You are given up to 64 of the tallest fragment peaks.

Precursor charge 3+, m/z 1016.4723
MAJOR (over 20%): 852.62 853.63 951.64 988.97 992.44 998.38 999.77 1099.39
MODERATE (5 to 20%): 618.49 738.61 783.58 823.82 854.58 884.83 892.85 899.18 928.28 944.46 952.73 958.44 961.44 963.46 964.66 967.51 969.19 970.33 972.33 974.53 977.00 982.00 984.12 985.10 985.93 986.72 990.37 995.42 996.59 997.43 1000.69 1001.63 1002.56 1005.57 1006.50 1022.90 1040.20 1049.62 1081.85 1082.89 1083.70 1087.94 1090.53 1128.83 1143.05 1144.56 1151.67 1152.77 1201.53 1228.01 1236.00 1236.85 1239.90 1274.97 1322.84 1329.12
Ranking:
1) ASSASEDVHENVEEEQANVAVPHQVSER (90%)
Mods: none
Theoretical neutral mass: 3046.3864 Da
Intensity explained: 29%
Bond coverage: 4 of 27
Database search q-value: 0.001
Source protein: Uncharacterized protein (SELMODRAFT_446268, D8SPZ7)
Taxon: Selaginella moellendorffii
Residues the ladder does not order: A1-S5, E6-A20, P22-V25, S26-R28
Ion assignments: 618.49 = y5 or y11^2+; 852.62 = y7; 853.63 = y7 13C; 951.64 = y8; 952.73 = y8 13C; 995.42 = b10-H2O; 996.59 = b10-H2O 13C; 1322.84 = y23^2+; 1329.12 = b25^2+

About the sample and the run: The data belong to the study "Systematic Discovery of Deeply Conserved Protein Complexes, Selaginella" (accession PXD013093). organism=Selaginella moellendorffii. Experimental condition: run type: fraction series; material: green tissue; extract: native protein extract, size exclusion chromatography; fraction: SEC fraction 04. Proteins were proteolysed with trypsin. Run on Orbitrap Fusion Lumos. Fragments were measured at unit resolution, so match them within 0.5 m/z.